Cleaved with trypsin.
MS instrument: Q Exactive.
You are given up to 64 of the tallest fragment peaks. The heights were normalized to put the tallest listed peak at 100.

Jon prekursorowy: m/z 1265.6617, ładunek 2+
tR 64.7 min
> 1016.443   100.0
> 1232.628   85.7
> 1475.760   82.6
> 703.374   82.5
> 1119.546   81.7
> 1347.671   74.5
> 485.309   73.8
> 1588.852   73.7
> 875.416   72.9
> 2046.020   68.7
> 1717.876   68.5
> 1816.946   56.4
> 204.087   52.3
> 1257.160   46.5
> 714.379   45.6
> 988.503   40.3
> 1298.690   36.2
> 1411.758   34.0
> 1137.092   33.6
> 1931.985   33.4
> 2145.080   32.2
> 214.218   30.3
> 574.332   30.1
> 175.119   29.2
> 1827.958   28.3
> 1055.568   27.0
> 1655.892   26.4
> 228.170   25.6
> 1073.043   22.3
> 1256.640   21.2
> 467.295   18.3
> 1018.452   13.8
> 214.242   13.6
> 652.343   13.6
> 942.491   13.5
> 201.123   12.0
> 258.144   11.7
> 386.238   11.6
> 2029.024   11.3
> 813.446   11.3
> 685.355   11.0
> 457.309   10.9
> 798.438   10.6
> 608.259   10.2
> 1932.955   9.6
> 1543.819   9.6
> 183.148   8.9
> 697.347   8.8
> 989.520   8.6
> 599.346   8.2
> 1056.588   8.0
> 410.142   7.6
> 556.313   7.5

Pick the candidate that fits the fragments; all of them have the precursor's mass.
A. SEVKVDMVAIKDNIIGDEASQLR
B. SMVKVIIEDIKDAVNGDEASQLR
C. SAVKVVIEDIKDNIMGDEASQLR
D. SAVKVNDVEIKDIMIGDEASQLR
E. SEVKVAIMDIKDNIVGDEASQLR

Option D. Matched b and y ion counts: 7 for A, 6 for B, 15 for C, 29 for D and 6 for E.

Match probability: 99%
Peak identities: y11 at 1232.628 | y13 at 1475.760 | y6 at 703.374 | y10 at 1119.546 | y12 at 1347.671 | b5 at 485.309 | y14 at 1588.852 | y8 at 875.416 | y18 at 2046.020 | y15 at 1717.876 | y16 at 1816.946 | prec-NH3^2 at 1257.160 | b7 at 714.379 | y9 at 988.503 | b12 at 1298.690 | b13 at 1411.758 | y20^2 at 1137.092 | y17 at 1931.985 | y19 at 2145.080 | y5 at 574.332 | y1 at 175.119 | b17 at 1827.958 | b10 at 1055.568 | b15 at 1655.892 | int(VK) at 228.170 | y19^2 at 1073.043 | prec-H2O^2 at 1256.640 | b5-H2O at 467.295 | b9 at 942.491 | b3 at 258.144 | b4 at 386.238 | b8 at 813.446 | y6-H2O at 685.355 | a5 at 457.309 | b7-NH3 at 697.347 | b6 at 599.346 | y5-H2O at 556.313